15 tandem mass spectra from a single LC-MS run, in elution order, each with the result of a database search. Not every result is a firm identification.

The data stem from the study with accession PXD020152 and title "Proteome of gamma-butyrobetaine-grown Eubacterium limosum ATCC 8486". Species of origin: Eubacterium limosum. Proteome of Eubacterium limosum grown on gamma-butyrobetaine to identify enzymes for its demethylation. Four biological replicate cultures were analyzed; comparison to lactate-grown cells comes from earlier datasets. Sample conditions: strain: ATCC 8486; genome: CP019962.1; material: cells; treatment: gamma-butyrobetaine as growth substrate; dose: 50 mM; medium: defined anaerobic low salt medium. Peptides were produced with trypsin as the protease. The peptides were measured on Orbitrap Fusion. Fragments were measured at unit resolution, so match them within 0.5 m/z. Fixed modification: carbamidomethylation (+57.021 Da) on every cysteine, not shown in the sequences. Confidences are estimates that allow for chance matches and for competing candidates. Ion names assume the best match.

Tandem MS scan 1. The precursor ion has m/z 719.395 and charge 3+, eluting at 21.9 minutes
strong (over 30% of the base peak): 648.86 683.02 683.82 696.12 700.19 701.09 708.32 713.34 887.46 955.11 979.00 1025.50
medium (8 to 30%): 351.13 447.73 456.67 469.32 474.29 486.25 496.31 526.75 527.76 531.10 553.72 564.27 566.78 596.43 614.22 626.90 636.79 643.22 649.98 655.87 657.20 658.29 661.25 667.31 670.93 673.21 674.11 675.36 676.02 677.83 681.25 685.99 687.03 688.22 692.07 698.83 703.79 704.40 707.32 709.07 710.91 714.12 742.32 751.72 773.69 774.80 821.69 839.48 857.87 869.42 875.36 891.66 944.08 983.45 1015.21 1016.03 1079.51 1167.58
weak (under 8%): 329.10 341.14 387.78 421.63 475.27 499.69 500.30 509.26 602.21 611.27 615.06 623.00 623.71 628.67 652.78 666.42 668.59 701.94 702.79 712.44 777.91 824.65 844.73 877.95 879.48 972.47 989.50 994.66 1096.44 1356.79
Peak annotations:
474.29 → y4+
602.21 → y5+
673.21 → y6+
387.78 → y7++
875.36 → y8+
989.50 → y9+
566.78 → y11++
773.69 → y16++
887.46 → y18++
979.00 → y20++
611.27 → b6+
1025.50 → b11+
1096.44 → b12+
1167.58 → b13+
692.07 → b15++
742.32 → b16++
777.91 → b17++
955.11 → b20++
972.47 → y9-NH3+
877.95 → y18-H2O++
681.25 → b7-NH3+
683.02 → b15-H2O++
713.34 → precursor-H2O+++
475.27 → y4+ isotope
Peptide matches:
* KAAILNSANAAAANTTAKPETK (confident)
Molecular formula: C91H158N28O32
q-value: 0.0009

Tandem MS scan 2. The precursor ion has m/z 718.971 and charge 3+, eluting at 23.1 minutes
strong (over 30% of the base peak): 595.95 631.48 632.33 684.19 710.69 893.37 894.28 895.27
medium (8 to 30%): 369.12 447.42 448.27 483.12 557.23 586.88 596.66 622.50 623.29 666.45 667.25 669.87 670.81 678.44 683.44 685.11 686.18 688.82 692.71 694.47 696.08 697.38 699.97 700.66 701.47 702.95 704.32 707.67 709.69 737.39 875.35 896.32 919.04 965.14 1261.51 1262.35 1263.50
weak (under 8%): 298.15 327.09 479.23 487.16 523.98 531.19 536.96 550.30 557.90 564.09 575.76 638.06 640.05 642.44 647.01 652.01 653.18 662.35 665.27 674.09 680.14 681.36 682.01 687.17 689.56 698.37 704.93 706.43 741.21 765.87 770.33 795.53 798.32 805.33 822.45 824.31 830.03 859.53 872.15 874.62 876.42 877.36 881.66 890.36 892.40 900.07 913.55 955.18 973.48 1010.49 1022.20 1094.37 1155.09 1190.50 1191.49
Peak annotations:
479.23 → y4+
550.30 → y5+
894.28 → y8+
965.14 → y9+
483.12 → y9++
1094.37 → y10+
1262.35 → y12+
702.95 → y14++
893.37 → b9+
1190.50 → b12+
595.95 → b12++
1261.51 → b13+
631.48 → b13++
919.04 → b18++
737.39 → y15-H2O++
875.35 → b9-H2O+
586.88 → b12-H2O++
670.81 → b14-H2O++
876.42 → b9-H2O+ isotope
895.27 → y8+ isotope
1263.50 → y12+ isotope
Peptide matches:
* QVMASM[+15.9949]SAAPAEAPSCACGDK (possible)
* QVM[+15.9949]ASMSAAPAEAPSCACGDK (unlikely)
The doubt is over which residue is modified.

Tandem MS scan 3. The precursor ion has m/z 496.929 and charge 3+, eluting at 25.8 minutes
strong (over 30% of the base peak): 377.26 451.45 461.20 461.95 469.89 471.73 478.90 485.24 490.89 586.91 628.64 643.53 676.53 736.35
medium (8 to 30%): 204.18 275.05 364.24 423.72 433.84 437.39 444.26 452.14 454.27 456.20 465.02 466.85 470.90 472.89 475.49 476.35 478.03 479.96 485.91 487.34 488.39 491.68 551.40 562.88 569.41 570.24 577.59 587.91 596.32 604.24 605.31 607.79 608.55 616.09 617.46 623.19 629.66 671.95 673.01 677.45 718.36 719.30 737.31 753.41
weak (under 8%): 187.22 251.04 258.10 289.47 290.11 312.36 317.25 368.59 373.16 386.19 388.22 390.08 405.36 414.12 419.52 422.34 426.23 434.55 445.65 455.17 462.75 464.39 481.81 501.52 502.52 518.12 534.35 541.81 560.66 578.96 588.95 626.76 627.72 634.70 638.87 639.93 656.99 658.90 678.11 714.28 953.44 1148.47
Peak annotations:
204.18 → y2+
317.25 → y3+
388.22 → y4+
501.52 → y5+
753.41 → y7+
377.26 → y7++
433.84 → y8++
953.44 → y9+
607.79 → y11++
676.53 → y12++
451.45 → y12+++
275.05 → b2+
623.19 → b5+
736.35 → b6+
437.39 → b7++
586.91 → b10++
643.53 → b11++
671.95 → b12++
718.36 → b6-H2O+
485.91 → b8-H2O++
490.89 → precursor-H2O+++
737.31 → b6+ isotope
Peptide matches:
* HHNFSIHDIAIGK (confident)
Molecular formula: C67H101N21O18
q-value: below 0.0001

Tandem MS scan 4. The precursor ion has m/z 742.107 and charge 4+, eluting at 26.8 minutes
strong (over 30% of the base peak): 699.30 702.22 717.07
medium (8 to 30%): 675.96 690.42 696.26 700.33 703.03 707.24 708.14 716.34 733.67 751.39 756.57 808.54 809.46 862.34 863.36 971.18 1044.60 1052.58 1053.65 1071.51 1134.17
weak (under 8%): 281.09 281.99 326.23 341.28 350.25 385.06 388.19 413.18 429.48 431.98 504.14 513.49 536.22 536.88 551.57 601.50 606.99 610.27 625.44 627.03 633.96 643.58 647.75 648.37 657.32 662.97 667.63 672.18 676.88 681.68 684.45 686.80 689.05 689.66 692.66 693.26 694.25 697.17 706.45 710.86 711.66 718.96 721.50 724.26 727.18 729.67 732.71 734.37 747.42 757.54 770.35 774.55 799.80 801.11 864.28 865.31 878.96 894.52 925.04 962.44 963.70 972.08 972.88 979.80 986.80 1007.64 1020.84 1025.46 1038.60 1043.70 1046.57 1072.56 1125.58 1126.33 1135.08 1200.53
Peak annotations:
699.30 → y7+
862.34 → y8+
675.96 → y12++
808.54 → b14++
1052.58 → b18++
1134.17 → b19++
756.57 → b19+++
413.18 → y4-NH3+
716.34 → y13-H2O++
702.22 → b18+++ or b12++
971.18 → b17++ or y18-H2O++
700.33 → y7+ isotope
863.36 → y8+ isotope
Peptide matches:
* EYDRDISQGKPINVPNNYYPGDDPAK (probable)
Molecular formula: C130H193N35O45
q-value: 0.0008

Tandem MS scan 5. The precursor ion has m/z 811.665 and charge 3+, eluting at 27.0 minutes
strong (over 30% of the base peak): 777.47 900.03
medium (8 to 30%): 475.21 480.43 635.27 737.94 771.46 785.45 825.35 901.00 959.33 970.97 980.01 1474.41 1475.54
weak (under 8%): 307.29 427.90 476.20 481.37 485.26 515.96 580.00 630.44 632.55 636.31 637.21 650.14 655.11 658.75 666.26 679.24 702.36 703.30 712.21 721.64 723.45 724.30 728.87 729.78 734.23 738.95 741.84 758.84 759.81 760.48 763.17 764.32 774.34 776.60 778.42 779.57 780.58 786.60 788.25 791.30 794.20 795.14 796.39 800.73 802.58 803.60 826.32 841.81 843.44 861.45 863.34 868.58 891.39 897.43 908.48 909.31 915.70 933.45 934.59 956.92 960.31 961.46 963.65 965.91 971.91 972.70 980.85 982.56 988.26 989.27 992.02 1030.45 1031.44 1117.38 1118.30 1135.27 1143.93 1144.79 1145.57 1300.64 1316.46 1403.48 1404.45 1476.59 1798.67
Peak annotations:
475.21 → y4+
635.27 → y5+
734.23 → y6+
959.33 → y8+
480.43 → y8++
1030.45 → y9+
515.96 → y9++
630.44 → y11++
658.75 → y12++
723.45 → y13++
712.21 → b6+
825.35 → b7+
988.26 → b8+
1117.38 → b9+
1403.48 → b12+
702.36 → b12++
1474.41 → b13+
737.94 → b13++
900.03 → b16++
980.01 → b17++
1143.93 → b20++
728.87 → b13-H2O++
777.47 → b14-H2O++
970.97 → b17-H2O++
476.20 → y4+ isotope
636.31 → y5+ isotope
826.32 → b7+ isotope
960.31 → y8+ isotope
989.27 → b8+ isotope
1031.44 → y9+ isotope
1118.30 → b9+ isotope
1404.45 → b12+ isotope
1475.54 → b13+ isotope
Peptide matches:
* CGNCGYIYEGNDAPQVCPACK (confident)
Molecular formula: C99H149N29O35S4
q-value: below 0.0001

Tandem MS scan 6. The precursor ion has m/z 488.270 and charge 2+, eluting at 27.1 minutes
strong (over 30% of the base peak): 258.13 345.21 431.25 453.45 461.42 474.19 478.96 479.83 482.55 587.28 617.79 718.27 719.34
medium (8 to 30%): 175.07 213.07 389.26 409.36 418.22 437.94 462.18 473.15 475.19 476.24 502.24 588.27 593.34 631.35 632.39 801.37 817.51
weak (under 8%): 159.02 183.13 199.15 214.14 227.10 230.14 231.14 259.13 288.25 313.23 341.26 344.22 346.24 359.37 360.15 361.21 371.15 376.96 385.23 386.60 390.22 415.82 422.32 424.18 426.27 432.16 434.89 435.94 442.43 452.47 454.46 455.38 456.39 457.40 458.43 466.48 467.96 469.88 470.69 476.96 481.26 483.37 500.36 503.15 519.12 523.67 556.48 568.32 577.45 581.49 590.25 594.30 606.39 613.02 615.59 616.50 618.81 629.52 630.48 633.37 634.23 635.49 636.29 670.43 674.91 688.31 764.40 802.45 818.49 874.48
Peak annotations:
175.07 → y1+
288.25 → y2+
345.21 → y3+
474.19 → y4+
587.28 → y5+
718.27 → y6+
817.51 → y7+
409.36 → y7++
874.48 → y8+
437.94 → y8++
159.02 → b2+
258.13 → b3+
389.26 → b4+
502.24 → b5+
631.35 → b6+
688.31 → b7+
801.37 → b8+
371.15 → b4-H2O+
230.14 → a3+
478.96 → precursor-H2O++
390.22 → b4+ isotope
475.19 → y4+ isotope
503.15 → b5+ isotope
588.27 → y5+ isotope
719.34 → y6+ isotope
802.45 → b8+ isotope
818.49 → y7+ isotope
Peptide matches:
* TGVMIEGIR (confident)
Molecular formula: C41H74N12O13S
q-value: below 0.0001

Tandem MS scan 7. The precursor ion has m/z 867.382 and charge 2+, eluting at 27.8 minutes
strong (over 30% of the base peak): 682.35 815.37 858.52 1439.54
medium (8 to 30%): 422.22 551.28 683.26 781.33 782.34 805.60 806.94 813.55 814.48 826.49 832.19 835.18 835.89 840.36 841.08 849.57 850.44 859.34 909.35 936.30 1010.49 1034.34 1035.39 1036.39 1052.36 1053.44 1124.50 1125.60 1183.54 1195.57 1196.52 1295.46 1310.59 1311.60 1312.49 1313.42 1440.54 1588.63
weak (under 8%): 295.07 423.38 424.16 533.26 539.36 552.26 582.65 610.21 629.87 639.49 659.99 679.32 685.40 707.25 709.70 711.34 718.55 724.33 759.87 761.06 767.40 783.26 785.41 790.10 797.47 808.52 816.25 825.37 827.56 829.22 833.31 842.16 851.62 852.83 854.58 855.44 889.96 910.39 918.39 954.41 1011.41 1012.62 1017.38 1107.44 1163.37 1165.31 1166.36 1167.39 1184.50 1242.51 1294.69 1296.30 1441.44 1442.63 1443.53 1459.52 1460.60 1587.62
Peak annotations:
422.22 → y3+
551.28 → y4+
682.35 → y5+
781.33 → y6+
909.35 → y7+
1010.49 → y8+
1124.50 → y9+
1195.57 → y10+
1310.59 → y11+
1439.54 → y12+
295.07 → b2+
424.16 → b3+
610.21 → b5+
724.33 → b6+
825.37 → b7+
1052.36 → b9+
1183.54 → b10+
1312.49 → b11+
1459.52 → b12+
1587.62 → b13+
533.26 → y4-H2O+
1107.44 → y9-NH3+
707.25 → b6-NH3+
936.30 → b8-NH3+
1034.34 → b9-H2O+
1035.39 → b9-NH3+
1295.46 → b11-NH3+
858.52 → precursor-H2O++
423.38 → y3+ isotope
552.26 → y4+ isotope
683.26 → y5+ isotope
782.34 → y6+ isotope
910.39 → y7+ isotope
1011.41 → y8+ isotope
1036.39 → b9-NH3+ isotope
1053.44 → b9+ isotope
1125.60 → y9+ isotope
1184.50 → b10+ isotope
1196.52 → y10+ isotope
1296.30 → b11-NH3+ isotope
1311.60 → y11+ isotope
1313.42 → b11+ isotope
1440.54 → y12+ isotope
1460.60 → b12+ isotope
Peptide matches:
* FM[+15.9949]EDANTQVMEFQK (confident)
Molecular formula: C74H112N18O26S2
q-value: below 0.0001

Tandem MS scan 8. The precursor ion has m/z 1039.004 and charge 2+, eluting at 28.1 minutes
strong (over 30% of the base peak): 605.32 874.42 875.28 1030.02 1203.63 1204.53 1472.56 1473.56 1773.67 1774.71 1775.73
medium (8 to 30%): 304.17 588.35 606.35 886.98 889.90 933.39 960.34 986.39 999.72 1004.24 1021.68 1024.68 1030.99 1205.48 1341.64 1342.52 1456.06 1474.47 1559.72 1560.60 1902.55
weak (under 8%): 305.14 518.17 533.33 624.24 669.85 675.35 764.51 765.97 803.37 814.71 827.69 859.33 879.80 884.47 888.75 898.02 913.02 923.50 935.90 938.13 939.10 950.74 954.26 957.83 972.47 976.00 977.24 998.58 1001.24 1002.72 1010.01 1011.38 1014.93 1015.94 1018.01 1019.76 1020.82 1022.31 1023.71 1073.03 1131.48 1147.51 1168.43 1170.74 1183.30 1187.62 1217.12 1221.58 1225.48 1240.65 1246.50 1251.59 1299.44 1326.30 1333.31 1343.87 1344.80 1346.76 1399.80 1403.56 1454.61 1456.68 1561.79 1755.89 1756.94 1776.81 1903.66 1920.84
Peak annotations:
304.17 → y2+
518.17 → y4+
803.37 → y7+
874.42 → y8+
1472.56 → y14+
1920.84 → y18+
605.32 → b5+
1203.63 → b11+
1559.72 → b15+
1773.67 → b17+
972.47 → y9-NH3+
1341.64 → y13-NH3+
1454.61 → y14-H2O+
588.35 → b5-NH3+
1755.89 → b17-H2O+
1030.02 → precursor-H2O++
606.35 → b5+ isotope
875.28 → y8+ isotope
1342.52 → y13-NH3+ isotope
1473.56 → y14+ isotope
1774.71 → b17+ isotope
Peptide matches:
* RSFVDNLGAQDAGVEVDER (confident)
Molecular formula: C86H137N27O33
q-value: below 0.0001

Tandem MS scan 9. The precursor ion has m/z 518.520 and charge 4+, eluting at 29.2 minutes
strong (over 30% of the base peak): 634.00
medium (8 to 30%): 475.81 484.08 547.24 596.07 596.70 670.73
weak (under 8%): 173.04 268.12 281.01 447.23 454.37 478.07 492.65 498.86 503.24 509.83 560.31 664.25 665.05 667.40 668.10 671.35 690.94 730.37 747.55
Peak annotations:
447.23 → y4+
560.31 → y5+
730.37 → y7+
492.65 → y13+++
547.24 → y14+++
596.07 → y15+++
634.00 → y16+++
667.40 → y17+++
173.04 → b2+
671.35 → b11++
268.12 → b3-H2O+
747.55 → b13-H2O++
Peptide matches:
* ATLFYDKDCNLGLLDGKK (confident)
Molecular formula: C92H147N23O29S
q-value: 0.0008

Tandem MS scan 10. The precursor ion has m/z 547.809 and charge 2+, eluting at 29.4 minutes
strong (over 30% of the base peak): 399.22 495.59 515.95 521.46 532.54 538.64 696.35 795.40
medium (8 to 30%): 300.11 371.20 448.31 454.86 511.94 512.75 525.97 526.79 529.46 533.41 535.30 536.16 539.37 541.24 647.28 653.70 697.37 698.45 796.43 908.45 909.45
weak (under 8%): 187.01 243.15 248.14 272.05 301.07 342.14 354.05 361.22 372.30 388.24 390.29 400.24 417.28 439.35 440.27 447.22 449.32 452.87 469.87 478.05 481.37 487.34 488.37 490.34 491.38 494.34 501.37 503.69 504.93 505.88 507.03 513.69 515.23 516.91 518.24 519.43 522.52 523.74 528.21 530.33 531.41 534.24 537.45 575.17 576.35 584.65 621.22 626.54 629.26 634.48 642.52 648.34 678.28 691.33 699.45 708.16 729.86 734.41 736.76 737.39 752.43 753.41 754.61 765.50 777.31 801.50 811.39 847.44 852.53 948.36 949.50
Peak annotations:
248.14 → y2+
361.22 → y3+
448.31 → y4+
696.35 → y6+
795.40 → y7+
908.45 → y8+
454.86 → y8++
187.01 → b2+
300.11 → b3+
399.22 → b4+
647.28 → b6+
734.41 → b7+
847.44 → b8+
528.21 → b5-H2O+
629.26 → b6-H2O+
272.05 → a3+
371.20 → a4+
538.64 → precursor-H2O++
400.24 → b4+ isotope
449.32 → y4+ isotope
697.37 → y6+ isotope
796.43 → y7+ isotope
909.45 → y8+ isotope
Peptide matches:
* GELVFTSITK (confident)
Molecular formula: C50H83N11O16
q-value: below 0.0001

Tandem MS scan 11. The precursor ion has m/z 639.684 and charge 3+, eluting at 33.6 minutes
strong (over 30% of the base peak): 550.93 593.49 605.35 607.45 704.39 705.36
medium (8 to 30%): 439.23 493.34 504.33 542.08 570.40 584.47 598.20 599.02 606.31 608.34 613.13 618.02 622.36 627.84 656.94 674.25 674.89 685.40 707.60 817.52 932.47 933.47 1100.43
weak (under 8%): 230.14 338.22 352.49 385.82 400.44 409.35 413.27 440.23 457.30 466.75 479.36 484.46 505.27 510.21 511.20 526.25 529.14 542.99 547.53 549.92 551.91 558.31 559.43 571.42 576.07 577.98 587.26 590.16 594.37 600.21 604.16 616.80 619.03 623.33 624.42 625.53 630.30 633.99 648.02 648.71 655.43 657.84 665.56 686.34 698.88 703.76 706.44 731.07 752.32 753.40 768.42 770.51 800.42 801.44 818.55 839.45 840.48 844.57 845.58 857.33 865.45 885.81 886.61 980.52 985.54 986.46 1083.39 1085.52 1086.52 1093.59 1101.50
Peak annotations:
504.33 → y4+
605.35 → y5+
704.39 → y6+
817.52 → y7+
932.47 → y8+
466.75 → y8++
616.80 → y11++
674.25 → y12++
230.14 → b2+
457.30 → b4+
570.40 → b5+
685.40 → b6+
800.42 → b7+
857.33 → b8+
985.54 → b9+
493.34 → b9++
1100.43 → b10+
550.93 → b10++
607.45 → b11++
656.94 → b12++
707.60 → b13++
439.23 → b4-H2O+
598.20 → b11-H2O++
505.27 → y4+ isotope
571.42 → b5+ isotope
606.31 → y5+ isotope
705.36 → y6+ isotope
818.55 → y7+ isotope
933.47 → y8+ isotope
986.46 → b9+ isotope
1101.50 → b10+ isotope
Peptide matches:
* TKNLLDDGQDIVTPLFK (confident)
Molecular formula: C86H141N21O28
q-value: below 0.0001

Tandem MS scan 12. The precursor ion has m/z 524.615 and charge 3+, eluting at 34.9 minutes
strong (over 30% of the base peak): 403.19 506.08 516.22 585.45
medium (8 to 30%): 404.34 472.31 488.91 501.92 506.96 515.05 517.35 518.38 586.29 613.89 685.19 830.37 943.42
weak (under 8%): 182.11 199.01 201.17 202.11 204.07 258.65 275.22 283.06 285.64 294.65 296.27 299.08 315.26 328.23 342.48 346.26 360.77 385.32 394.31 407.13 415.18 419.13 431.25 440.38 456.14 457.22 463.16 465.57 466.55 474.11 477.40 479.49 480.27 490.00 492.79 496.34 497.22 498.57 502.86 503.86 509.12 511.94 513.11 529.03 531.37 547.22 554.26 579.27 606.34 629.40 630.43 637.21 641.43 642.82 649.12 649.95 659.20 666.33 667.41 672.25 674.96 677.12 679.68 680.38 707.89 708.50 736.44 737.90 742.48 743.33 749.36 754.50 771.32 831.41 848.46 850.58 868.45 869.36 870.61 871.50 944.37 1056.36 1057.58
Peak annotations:
204.07 → y2+
275.22 → y3+
346.26 → y4+
403.19 → y5+
516.22 → y6+
629.40 → y7+
742.48 → y8+
830.37 → b8+
943.42 → b9+
472.31 → b9++
1056.36 → b10+
585.45 → b11++
613.89 → b12++
685.19 → b14++
404.34 → y5+ isotope
517.35 → y6+ isotope
630.43 → y7+ isotope
831.41 → b8+ isotope
944.37 → b9+ isotope
Peptide matches:
* SAEENGIELIIGAAGK (confident)
Molecular formula: C67H114N18O25
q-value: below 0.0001

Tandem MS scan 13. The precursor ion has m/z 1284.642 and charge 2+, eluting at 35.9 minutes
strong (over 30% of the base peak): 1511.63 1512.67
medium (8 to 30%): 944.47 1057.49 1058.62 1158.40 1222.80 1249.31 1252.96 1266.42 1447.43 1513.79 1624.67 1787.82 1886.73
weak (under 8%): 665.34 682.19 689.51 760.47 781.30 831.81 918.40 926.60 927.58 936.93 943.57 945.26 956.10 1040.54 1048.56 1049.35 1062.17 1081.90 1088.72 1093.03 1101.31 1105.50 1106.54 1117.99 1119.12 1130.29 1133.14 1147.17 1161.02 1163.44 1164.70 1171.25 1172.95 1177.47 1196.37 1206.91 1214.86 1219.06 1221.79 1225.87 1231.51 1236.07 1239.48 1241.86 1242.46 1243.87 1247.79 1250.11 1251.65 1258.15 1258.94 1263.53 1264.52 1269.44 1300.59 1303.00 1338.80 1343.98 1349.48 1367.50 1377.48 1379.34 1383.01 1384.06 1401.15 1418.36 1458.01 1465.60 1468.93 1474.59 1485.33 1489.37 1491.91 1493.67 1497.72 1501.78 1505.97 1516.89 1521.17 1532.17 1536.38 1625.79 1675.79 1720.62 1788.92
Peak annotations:
760.47 → y7+
1511.63 → y13+
1624.67 → y14+
1787.82 → y15+
1886.73 → y16+
682.19 → b6+
781.30 → b7+
944.47 → b8+
1057.49 → b9+
1269.44 → b11+
1493.67 → y13-H2O+
665.34 → b6-NH3+
1040.54 → b9-NH3+
1058.62 → b9+ isotope
1512.67 → y13+ isotope
1625.79 → y14+ isotope
1788.92 → y15+ isotope
Peptide matches:
* ELNPEVVYIPDYYNVAGPIM[+15.9949]QK (probable)
Molecular formula: C118H178N26O36S
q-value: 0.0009

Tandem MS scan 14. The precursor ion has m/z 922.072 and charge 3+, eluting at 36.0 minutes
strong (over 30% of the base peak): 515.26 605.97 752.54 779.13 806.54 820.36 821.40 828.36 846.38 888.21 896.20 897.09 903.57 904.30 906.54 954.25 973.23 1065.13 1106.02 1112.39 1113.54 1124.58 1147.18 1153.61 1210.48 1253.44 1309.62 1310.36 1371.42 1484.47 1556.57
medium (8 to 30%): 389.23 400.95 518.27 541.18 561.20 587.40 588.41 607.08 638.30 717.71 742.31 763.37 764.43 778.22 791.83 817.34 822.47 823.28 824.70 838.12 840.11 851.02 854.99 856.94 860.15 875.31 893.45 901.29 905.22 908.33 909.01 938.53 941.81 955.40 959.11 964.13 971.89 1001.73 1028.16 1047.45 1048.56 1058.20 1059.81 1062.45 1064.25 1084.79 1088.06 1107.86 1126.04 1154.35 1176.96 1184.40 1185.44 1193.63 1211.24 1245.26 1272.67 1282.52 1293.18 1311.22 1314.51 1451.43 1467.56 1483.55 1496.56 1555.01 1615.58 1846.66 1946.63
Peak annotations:
389.23 → y3+
518.27 → y4+
763.37 → y6+
820.36 → y7+
1047.45 → y9+
1210.48 → y10+
605.97 → y10++
971.89 → y17++
823.28 → b8+
954.25 → b9+
1184.40 → b11+
1483.55 → b14+
742.31 → b14++
778.22 → b15++
973.23 → b18++
1001.73 → b19++
1253.44 → b23++
1309.62 → b24++
901.29 → y8-H2O+
1272.67 → y23-H2O++
821.40 → y7+ isotope
955.40 → b9+ isotope
Peptide matches:
* SDVDGYDAMTEEGIAYQVGNMEEIK (confident)
Molecular formula: C116H178N28O46S2
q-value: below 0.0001

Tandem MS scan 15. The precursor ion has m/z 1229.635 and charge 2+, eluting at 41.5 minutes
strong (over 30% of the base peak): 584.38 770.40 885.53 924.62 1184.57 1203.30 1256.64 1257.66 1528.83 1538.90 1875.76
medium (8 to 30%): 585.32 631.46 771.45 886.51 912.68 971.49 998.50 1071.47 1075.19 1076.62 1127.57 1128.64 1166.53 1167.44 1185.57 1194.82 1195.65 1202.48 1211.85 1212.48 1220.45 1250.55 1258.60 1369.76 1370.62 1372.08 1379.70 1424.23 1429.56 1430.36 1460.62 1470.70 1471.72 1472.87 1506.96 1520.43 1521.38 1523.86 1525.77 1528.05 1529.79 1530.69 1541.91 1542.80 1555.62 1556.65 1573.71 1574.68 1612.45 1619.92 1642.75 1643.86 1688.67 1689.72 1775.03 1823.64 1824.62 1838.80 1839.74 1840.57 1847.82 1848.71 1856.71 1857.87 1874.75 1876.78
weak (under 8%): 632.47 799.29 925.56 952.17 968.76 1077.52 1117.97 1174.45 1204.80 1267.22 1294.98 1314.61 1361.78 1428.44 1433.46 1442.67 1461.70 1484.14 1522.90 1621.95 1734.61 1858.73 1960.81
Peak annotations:
584.38 → y5+
770.40 → y6+
885.53 → y7+
998.50 → y8+
1127.57 → y9+
1256.64 → y10+
1369.76 → y11+
1470.70 → y12+
1642.75 → y14+
1202.48 → b12+
1460.62 → b14+
1573.71 → b15+
1688.67 → b16+
1874.75 → b17+
799.29 → b8-NH3+
1071.47 → b11-H2O+
1184.57 → b12-H2O+
1314.61 → b13-NH3+
1442.67 → b14-H2O+
1555.62 → b15-H2O+
1857.87 → b17-NH3+
971.49 → b10-NH3+ or y17-H2O++
1220.45 → precursor-H2O++
585.32 → y5+ isotope
771.45 → y6+ isotope
886.51 → y7+ isotope
1128.64 → y9+ isotope
1257.66 → y10+ isotope
1370.62 → y11+ isotope
1461.70 → b14+ isotope
1471.72 → y12+ isotope
1574.68 → b15+ isotope
1689.72 → b16+ isotope
1858.73 → b17-NH3+ isotope
1875.76 → b17+ isotope
Peptide matches:
* AINTVDAMTATIEEIDWPVLQK (probable)
Molecular formula: C109H176N26O36S
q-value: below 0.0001